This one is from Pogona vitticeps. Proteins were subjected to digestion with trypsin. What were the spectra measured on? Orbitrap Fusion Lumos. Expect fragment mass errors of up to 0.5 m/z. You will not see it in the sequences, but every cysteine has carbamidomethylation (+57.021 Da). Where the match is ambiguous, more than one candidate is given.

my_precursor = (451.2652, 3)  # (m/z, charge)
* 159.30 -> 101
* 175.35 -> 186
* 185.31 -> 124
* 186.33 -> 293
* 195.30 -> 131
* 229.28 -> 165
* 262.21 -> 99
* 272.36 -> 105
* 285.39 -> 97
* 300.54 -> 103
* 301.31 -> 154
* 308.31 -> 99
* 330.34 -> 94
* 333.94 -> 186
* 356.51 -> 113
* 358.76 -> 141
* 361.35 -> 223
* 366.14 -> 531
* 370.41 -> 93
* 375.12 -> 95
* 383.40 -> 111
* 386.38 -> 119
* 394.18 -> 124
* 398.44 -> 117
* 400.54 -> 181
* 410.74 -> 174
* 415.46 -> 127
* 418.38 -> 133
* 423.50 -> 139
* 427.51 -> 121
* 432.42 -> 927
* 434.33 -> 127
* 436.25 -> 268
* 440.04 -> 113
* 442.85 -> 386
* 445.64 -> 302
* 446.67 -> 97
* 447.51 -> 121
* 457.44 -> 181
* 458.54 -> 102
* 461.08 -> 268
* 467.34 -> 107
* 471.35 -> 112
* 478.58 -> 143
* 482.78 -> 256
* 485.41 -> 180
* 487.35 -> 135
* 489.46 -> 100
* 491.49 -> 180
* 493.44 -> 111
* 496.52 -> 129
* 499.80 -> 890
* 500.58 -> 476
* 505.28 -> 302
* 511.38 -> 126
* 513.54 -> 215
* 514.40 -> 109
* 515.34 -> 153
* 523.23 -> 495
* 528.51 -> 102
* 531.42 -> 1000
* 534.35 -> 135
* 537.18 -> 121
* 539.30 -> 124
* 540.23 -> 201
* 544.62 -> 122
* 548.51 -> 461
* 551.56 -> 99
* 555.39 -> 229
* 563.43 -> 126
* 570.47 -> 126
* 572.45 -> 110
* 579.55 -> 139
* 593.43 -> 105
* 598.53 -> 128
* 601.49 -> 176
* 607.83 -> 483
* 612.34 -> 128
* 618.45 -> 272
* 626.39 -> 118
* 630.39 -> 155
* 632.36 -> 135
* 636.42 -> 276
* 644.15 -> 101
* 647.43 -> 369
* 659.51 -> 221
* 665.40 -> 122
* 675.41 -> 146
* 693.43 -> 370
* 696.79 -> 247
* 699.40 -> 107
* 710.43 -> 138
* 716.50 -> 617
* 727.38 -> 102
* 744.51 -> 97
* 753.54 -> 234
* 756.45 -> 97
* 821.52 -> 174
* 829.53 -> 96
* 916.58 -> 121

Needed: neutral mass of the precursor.
M = (m/z − 1.00728) × 3 = 1350.774 Da.

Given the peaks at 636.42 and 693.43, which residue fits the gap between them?
The gap equals 57.01 and corresponds to glycine (G), which has a residue mass of 57.02.

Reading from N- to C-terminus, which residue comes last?
Arginine [R].

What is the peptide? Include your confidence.
HGLQSLGKVAVSR (0.99)

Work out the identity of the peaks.
531.42 y5; 432.42 y4; 716.50 y7; 523.23 b5 or y10(2+); 607.83 y12(2+); 693.43 b7; 445.64 precursor-H2O(3+); 505.28 b5-H2O; 636.42 b6; 461.08 b9(2+); 436.25 b4; 361.35 y3; 659.51 y6; 821.52 b8; 358.76 y7(2+); 579.55 y11(2+); 496.52 b10(2+); 415.46 y8(2+); 916.58 y9; 262.21 y2; 308.31 b3; 829.53 y8; 330.34 y6(2+)

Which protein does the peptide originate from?
Protein PRRC2C isoform X1 (PRRC2C, A0A6J0U2U6), residues 43 to 55.